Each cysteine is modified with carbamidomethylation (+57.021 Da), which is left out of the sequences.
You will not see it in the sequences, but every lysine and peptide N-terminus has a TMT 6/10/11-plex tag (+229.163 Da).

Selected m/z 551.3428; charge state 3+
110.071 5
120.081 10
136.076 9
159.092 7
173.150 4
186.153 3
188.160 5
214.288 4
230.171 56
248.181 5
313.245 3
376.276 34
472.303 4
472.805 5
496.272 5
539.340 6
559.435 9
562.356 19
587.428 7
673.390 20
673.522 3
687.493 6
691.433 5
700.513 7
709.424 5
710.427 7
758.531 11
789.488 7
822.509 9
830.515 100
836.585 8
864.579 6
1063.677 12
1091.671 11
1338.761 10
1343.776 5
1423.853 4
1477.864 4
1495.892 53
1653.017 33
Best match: KQDIFWK - 0.99
Elemental formula: C71[13C]12H129N14[15N]3O17
Monoisotopic mass: 1651.0066 Da
Mass error: -0.0 ppm
Share of listed intensity explained: 50%
Cleavages seen: 5 of 6
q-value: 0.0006
Protein match: Tight junction protein ZO-3 (TJP3, O95049)
Species: Homo sapiens
Measured neutral mass: 1651.007 Da
Identified fragments: 830.515 [b3], 230.171 [tag ion], 376.276 [y1], 562.356 [y2], 120.081 [F immonium], 822.509 [y4], 559.435 [a1], 587.428 [b1], 159.092 [W immonium], 687.493 [a2], 709.424 [y3], 472.303 [b4++]

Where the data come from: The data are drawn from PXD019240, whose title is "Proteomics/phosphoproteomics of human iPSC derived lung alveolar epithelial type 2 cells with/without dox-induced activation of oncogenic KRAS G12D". Sampled organism(s): Homo sapiens. The sample: strain: iPSC line with NKX2-1 GFP and SFTPC tdTomato reporters; material: iPSC-derived alveolar epithelial type 2 cells; genotype: doxycycline-inducible KRAS G12D in AAVS1; extract: whole proteome; tmt mix: doxycycline vs vehicle. The peptides come from proteins digested with trypsin. Instrument = Q Exactive HF-X. The software merged each recognised isotope cluster into one peak at charge 1.